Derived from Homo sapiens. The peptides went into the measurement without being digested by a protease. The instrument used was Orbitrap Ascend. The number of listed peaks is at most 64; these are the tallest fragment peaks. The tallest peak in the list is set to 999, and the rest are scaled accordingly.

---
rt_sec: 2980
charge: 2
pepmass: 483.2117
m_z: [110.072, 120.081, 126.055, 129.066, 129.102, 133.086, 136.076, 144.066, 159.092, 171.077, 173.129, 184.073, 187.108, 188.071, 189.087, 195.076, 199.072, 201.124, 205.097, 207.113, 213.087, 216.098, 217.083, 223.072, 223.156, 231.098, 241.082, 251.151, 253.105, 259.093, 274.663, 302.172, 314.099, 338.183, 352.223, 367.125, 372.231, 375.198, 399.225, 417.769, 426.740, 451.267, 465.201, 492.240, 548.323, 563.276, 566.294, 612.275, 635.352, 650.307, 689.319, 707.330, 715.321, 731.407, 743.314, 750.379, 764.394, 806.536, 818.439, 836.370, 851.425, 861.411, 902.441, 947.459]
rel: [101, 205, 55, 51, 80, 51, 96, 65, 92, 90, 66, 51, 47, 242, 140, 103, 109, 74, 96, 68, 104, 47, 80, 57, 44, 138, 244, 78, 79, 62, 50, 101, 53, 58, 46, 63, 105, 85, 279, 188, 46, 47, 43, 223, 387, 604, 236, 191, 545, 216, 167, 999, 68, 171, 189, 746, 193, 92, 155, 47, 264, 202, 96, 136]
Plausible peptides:
1) EEGSARMW 99%
Mods: none; Elemental formula: C40H60N12O14S; Theoretical neutral mass: 964.4073 Da; Mass error: +1.6 ppm; Intensity explained: 33%; Protein's organism: Homo sapiens; Order taken from the database: R6-M7
Annotation:
mz,ion
205.097,y1 +W
492.240,y3 +RM
563.276,y4 +A
650.307,y5 +S
707.330,y6 +G
836.370,y7 +E
259.093,b2 +EE
689.319,y6-H2O
241.082,b2-H2O
612.275,b6-H2O
743.314,b7-H2O
231.098,a2
216.098,internal-GSA
159.092,imm(W)